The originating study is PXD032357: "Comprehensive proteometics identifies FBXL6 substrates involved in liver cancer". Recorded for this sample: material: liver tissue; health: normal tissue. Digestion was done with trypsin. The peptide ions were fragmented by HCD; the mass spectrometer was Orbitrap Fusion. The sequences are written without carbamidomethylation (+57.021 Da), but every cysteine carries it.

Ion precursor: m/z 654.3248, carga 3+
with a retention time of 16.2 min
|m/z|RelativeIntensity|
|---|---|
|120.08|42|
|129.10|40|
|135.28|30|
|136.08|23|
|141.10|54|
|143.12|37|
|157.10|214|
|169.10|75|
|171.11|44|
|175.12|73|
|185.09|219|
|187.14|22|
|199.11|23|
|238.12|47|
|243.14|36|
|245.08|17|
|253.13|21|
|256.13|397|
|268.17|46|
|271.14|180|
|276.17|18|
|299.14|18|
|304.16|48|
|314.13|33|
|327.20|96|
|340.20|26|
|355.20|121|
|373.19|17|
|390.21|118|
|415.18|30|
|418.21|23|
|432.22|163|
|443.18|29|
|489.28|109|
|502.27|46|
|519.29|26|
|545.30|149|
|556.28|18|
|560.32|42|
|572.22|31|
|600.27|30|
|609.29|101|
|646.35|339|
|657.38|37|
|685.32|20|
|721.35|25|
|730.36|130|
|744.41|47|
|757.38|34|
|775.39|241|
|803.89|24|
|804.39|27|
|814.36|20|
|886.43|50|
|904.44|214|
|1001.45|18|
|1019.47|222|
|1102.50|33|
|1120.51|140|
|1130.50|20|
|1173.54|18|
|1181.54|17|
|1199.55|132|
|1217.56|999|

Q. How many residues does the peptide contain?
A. 16 residues in total.

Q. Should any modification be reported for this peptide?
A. Yes: a diglycine remnant of ubiquitin on K6.

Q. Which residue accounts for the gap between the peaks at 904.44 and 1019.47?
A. The match is aspartate (D): gap 115.03, residue mass 115.03.

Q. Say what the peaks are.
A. 120.08 imm(F), 141.10 internal PA-CO, 143.12 internal AV-CO, 157.10 a2, 169.10 internal PA, 171.11 internal AV, 175.12 y1, 185.09 b2, 199.11 internal PT, 238.12 b3-H2O, 245.08 internal DE, 256.13 b3, 268.17 internal PAV, 304.16 y2, 314.13 internal PTD, 327.20 a4, 340.20 internal K(+114.04)P, 355.20 b4, 390.21 internal FK(+114.04), 432.22 y3, 443.18 internal PTDE, 489.28 internal VFK(+114.04), 502.27 b5, 545.30 y4, 560.32 internal AVFK(+114.04), 572.22 internal PTDEE, 609.29 y10 2+, 646.35 y5, 657.38 internal PAVFK(+114.04), 721.35 y11-H2O 2+, 730.36 y11 2+, 744.41 b6, 757.38 y6-H2O, 775.39 y6, 803.89 y12 2+, 804.39 y12 2+ 13C, 886.43 y7-H2O, 904.44 y7, 1001.45 y8-H2O, 1019.47 y8, 1102.50 y9-H2O, 1120.51 y9, 1199.55 y10-H2O, 1217.56 y10

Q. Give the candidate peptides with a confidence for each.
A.
* SPAVFK(+114.04)PTDEETIQER	99%

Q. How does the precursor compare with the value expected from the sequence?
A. By calculation the m/z is 654.3252, which means an error of -0.6 ppm.